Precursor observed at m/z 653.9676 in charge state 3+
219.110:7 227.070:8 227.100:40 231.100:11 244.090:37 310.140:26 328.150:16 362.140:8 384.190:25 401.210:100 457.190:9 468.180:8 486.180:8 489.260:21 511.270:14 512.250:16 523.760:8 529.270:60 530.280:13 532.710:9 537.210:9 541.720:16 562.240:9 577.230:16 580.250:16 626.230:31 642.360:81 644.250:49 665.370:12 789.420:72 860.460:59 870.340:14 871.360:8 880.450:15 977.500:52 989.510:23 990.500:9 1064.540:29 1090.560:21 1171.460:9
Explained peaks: y3 401.210, y4 529.270, y5 642.360, y6 789.420, y7 860.460, y8 989.510, y9 1090.560, b5 486.180, b7 644.250, b9 870.340, b12 1171.460, y3-NH3 384.190, y4-H2O 511.270, y4-NH3 512.250, b7-CH4SO 580.250, b7-H2O 626.230, b11-H2O²⁺ 541.720, b12-H2O²⁺ 577.230, internal PE 227.100, internal TPE-H2O 310.140, internal TPE 328.150, internal PETE 457.190
ID: GHSGM(ox)GTPETEAFLQPER, high, 99%
PTMs: oxidation on M5
Chemical formula: C82H126N24O30S
Mass error: +0.9 ppm
Intensity explained: 72%
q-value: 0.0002
Taxon: Rattus norvegicus
Neutral mass: 1958.881 Da

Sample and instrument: The sample was obtained from Rattus norvegicus. The digesting enzyme was trypsin. MS/MS acquired on Q Exactive HF-X.